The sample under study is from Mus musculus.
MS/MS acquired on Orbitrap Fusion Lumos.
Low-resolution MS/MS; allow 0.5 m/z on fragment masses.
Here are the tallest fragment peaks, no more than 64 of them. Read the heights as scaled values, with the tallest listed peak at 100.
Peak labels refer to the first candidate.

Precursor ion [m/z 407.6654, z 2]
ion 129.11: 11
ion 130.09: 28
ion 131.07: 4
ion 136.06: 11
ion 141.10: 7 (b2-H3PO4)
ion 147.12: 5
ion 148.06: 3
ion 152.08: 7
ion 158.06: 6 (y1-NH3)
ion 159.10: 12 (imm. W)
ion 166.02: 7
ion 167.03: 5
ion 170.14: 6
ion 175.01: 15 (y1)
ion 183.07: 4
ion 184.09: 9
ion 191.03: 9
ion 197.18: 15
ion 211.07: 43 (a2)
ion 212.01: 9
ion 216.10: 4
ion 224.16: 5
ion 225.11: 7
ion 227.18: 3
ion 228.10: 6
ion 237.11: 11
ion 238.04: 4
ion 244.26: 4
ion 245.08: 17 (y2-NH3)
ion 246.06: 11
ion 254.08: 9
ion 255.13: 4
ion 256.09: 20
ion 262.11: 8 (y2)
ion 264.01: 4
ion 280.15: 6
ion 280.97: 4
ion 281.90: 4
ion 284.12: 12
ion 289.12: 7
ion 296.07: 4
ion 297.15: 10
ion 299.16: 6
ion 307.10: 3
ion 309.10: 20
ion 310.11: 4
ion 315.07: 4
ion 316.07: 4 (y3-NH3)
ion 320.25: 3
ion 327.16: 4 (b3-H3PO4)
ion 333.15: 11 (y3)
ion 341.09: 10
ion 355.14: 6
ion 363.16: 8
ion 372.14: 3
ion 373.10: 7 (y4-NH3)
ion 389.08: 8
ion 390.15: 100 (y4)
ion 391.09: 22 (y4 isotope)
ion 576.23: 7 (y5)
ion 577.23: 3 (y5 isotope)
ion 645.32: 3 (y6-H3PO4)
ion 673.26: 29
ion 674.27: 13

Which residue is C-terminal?
R (arginine).

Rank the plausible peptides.
AS[Phospho]WGASR (very strong, 99%)